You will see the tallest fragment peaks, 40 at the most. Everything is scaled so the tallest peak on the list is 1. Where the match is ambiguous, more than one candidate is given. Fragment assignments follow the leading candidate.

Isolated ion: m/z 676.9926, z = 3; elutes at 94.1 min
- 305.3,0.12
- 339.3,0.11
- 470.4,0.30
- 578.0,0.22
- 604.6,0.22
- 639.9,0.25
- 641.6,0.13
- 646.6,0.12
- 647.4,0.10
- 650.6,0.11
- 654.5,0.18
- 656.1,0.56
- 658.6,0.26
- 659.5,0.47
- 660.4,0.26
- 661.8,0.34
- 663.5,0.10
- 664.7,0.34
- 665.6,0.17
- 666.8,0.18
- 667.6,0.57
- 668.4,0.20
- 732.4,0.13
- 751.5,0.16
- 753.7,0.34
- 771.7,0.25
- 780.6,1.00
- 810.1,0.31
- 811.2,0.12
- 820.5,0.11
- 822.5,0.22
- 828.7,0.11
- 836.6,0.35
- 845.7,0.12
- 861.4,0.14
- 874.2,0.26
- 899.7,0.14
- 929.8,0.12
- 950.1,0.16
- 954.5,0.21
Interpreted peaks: 732.4 y6, 861.4 y7, 604.6 y10++, 639.9 y11++, 780.6 y14++, 929.8 y17++, 470.4 b5, 751.5 b8, 822.5 b9, 899.7 b17++, 339.3 b4-H2O, 771.7 b15++ or y14-H2O++
Assignment: VADALPLAASMQEDEQQGR
Posterior probability: 0.90
Mods: none
Molecular formula: C83H137N25O32S
Theoretical neutral mass: 2027.9582 Da
Intensity explained: 32%
Bond coverage: 7 of 18
Species: Magallana gigas
Observed mass: 2027.956 Da
Stretches of unproven order: V1-A2, D3-L5, P6-A8, S10-Q12, D14-Q17, G18-R19

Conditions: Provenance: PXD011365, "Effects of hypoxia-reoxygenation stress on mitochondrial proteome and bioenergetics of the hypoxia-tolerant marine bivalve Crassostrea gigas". Material from Magallana gigas was analysed. The sample: material: gill mitochondria; extract: phosphoprotein-enriched mitochondrial proteins. Digested with trypsin. The fragmentation method was CID. Fragment masses are of low resolution, good to about 0.5 m/z.